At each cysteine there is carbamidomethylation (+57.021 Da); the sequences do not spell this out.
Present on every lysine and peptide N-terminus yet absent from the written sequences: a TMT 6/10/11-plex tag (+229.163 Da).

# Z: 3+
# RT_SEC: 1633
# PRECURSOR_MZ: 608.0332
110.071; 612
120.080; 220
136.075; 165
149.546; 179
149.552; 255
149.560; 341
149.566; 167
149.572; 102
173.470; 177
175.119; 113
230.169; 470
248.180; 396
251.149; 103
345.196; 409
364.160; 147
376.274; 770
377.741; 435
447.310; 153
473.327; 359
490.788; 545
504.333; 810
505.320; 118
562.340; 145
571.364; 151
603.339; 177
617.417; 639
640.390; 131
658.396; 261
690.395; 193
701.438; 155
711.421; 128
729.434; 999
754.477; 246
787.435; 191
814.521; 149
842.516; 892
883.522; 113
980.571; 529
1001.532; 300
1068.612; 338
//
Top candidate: N[+0.9840]LLSAIPEHLQK
How sure: almost certain, 99%
Modifications: deamidation on N1; Calculated monoisotopic mass: 1821.0766 Da; Precursor mass error: +0.7 ppm; Intensity explained: 72%; Bond coverage: 10 of 11; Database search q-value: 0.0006; Source protein: Cysteine synthase 1 (CTHT_0069910, G0SHG2); Organism: Chaetomium thermophilum; Neutral mass: 1821.078 Da
Peak annotations:
376.274,y1
504.333,y2
617.417,y3
754.477,y4
377.741,y4^2+
883.522,y5
980.571,y6
490.788,y6^2+
345.196,b1
571.364,b3
658.396,b4
729.434,b5
842.516,b6
1068.612,b8
603.339,b9^2+
640.390,b4-H2O
711.421,b5-H2O
701.438,a5
814.521,a6
251.149,internal HL
364.160,internal PEH
110.071,imm(H)
230.169,whole tag

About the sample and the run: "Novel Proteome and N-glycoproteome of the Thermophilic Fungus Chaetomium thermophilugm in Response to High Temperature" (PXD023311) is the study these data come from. Origin (species): Thermochaetoides thermophila. Sample details: strain: CGMCC 3.17990; material: mycelium; medium: CCM medium; time: 3 days growth; temperature: 30, 50 and 55 °C mixed in one TMT set; fraction: 8. Peptides were generated by digestion with trypsin. Instrument and fragmentation method: Q Exactive Plus, HCD.